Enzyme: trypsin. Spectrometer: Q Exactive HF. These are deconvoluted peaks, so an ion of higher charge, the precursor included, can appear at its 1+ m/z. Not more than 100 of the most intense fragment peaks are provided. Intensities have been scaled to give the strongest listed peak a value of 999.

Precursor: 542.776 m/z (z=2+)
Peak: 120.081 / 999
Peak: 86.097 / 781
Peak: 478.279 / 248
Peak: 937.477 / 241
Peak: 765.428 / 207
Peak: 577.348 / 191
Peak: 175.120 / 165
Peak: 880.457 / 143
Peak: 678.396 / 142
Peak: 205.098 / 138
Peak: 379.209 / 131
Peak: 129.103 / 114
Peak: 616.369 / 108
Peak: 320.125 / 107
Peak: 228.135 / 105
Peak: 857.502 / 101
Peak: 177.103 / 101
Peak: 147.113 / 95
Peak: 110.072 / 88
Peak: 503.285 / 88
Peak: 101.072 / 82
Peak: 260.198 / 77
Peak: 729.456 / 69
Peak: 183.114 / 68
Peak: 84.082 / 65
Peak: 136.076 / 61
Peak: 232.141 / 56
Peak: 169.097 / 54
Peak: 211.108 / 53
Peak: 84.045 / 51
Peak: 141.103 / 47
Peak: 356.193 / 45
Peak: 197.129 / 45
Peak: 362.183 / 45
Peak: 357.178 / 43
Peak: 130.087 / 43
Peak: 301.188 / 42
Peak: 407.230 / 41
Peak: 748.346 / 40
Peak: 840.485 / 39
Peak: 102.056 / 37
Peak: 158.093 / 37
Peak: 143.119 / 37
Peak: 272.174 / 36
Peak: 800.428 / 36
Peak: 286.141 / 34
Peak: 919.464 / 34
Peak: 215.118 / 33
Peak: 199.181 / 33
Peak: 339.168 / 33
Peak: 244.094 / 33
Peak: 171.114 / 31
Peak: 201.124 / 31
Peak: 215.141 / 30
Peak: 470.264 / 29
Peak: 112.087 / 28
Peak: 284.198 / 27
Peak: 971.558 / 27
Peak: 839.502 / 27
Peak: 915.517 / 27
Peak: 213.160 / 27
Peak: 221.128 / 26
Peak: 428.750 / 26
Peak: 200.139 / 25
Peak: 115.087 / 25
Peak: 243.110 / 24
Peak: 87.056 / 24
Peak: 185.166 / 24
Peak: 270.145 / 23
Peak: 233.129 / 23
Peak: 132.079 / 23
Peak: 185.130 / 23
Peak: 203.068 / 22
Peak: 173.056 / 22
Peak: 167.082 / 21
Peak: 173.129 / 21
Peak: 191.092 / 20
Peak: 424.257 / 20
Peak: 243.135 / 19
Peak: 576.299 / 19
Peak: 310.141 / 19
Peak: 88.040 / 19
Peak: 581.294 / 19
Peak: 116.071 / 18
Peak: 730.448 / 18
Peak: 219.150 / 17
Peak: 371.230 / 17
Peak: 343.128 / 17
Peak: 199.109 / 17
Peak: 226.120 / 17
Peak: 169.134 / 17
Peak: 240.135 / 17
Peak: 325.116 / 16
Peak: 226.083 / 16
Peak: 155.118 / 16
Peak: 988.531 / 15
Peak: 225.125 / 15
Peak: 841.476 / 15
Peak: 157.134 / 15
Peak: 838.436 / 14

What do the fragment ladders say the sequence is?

Taking the precursor at m/z 542.776 with its charge of 2+, we get a neutral mass of 1083.537 Da.

From the C-terminus, the y series, with water plus one proton (19.018) as its origin:
y1 175.120: +156.102 = R
y2 232.141: +57.021 = G
y3 379.209: +147.068 = F
y4 478.279: +99.070 = V
y5 577.348: +99.069 = V
y6 678.396: +101.048 = T
y7 765.428: +87.032 = S
y8 880.457: +115.029 = D
y9 937.477: +57.020 = G
Subtracting the last y ion from MH+: 147.07 = F

Take a proton (1.007) as the start and read the b series from the N-terminus:
b2 205.098: +204.091 = perhaps F + G (order unknown)
b3 320.125: +115.027 = D

FGDSTVVFGR, calculated mass 1083.535 Da, is the peptide that was matched.

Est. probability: 99%
Annotation: 88.040 (immonium D), 112.087 (immonium R-NH3), 120.081 (immonium F), 158.093 (y1-NH3), 173.056 (internal GD), 173.129 (internal TV-CO), 175.120 (y1), 177.103 (a2), 183.114 (internal TV-H2O), 201.124 (internal TV), 203.068 (internal DS), 205.098 (b2), 232.141 (y2), 320.125 (b3), 362.183 (y3-NH3), 379.209 (y3), 478.279 (y4), 577.348 (y5), 678.396 (y6), 765.428 (y7), 880.457 (y8), 919.464 (y9-H2O), 937.477 (y9)